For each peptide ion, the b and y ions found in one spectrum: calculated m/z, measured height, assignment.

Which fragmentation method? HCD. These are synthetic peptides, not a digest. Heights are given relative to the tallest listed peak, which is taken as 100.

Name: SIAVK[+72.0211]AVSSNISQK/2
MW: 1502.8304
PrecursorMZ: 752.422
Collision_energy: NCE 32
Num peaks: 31
147.113 13 y1
201.123 78 b2
272.160 100 b3
275.171 10 y2
362.203 33 y3
371.229 61 b4
382.201 1 y7^2
431.735 1 y8^2
458.261 8 b9^2
467.254 1 y9^2
475.287 12 y4
515.282 1 b10^2
567.312 8 y10^2
571.345 7 b5
589.330 6 y5
616.846 5 y11^2
642.382 5 b6
676.362 19 y6
679.370 4 b13^2
741.451 2 b7
763.394 58 y7
828.483 2 b8
862.463 54 y8
915.515 1 b9
933.500 80 y9
1029.557 8 b10
1133.616 54 y10
1142.642 3 b11
1229.674 1 b12
1232.684 10 y11
1303.722 7 y12

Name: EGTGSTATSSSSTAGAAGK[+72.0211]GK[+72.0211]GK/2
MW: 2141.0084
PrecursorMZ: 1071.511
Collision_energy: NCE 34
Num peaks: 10
147.113 39 y1
204.134 21 y2
461.272 100 y4
718.409 74 y6
789.446 66 y7
860.484 27 y8
917.505 64 y9
1053.433 98 b12
1437.718 52 y15
1609.803 32 y17

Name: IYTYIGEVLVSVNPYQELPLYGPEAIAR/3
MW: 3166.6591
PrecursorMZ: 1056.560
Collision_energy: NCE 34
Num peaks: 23
175.119 4 y1
246.156 2 y2
277.155 6 b2
378.202 7 b3
430.277 6 y4
541.266 4 b4
543.801 2 y10^2
654.350 1 b5
656.373 7 y6
713.394 22 y7
840.414 2 b7
876.457 18 y8
939.482 7 b8
989.541 4 y9
1052.566 3 b9
1086.594 100 y10
1151.635 2 b10
1199.678 10 y11
1328.721 8 y12
1456.779 6 y13
1619.843 1 y14
1716.896 4 y15
1830.938 1 y16

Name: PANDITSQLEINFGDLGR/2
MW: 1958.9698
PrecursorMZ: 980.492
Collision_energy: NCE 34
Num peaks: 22
169.097 36 b2
175.119 20 y1
232.140 6 y2
283.140 24 b3
345.224 45 y3
398.167 100 b4
460.251 3 y4
511.251 14 b5
517.273 9 y5
612.299 5 b6
664.341 9 y6
778.384 21 y7
827.389 4 b8
891.468 21 y8
1020.511 29 y9
1069.516 3 b10
1133.595 31 y10
1261.654 12 y11
1348.686 35 y12
1449.733 62 y13
1562.817 9 y14
1677.844 7 y15

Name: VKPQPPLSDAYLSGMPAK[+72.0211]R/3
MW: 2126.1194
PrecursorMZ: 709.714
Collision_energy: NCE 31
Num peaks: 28
175.119 45 y1
227.145 1 b4^2
228.171 2 b2
272.166 33 y4^2
325.223 1 b3
337.686 11 y5^2
375.235 7 y2
409.713 2 y7^2
446.272 7 y3
453.282 2 b4
466.255 8 y8^2
481.769 4 b9^2
517.287 22 b10^2
543.325 100 y4
550.335 2 b5
598.819 29 b11^2
674.365 24 y5
684.335 5 y12^2
731.387 59 y6
760.472 8 b7
789.403 4 y14^2
818.419 76 y7
837.930 19 y15^2
931.503 18 y8
962.531 2 b9
1033.568 40 b10
1094.566 1 y9
1196.631 27 b11